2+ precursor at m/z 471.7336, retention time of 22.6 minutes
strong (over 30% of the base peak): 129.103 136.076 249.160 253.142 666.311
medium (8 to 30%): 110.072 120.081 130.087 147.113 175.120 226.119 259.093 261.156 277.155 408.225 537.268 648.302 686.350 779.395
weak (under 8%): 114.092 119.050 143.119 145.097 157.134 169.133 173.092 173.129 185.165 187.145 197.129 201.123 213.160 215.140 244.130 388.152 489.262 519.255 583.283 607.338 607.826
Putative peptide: YIEEFNK
Reliability: firm
Molecular formula: C44H63N9O14
Precursor mass error: +3.4 ppm
Share of listed intensity explained: 75%
Bond coverage: 6 of 6
From protein: Microtubule cross-linking factor 1 (MTCL1, Q9Y4B5)
Location: 1427-1433
Taxon: Homo sapiens
Measured neutral mass: 941.453 Da
Fragment annotation:
mz,ion
136.076,Y immonium
249.160,a2
666.311,y5
129.103,y1-H2O
779.395,y6
648.302,y5-H2O
261.156,y2
120.081,F immonium
408.225,y3
147.113,y1
537.268,y4
277.155,b2
130.087,y1-NH3
259.093,int(EE)
244.130,y2-NH3
519.255,y4-H2O

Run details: Sample species: Homo sapiens. Digested with trypsin. Which fragmentation method? HCD.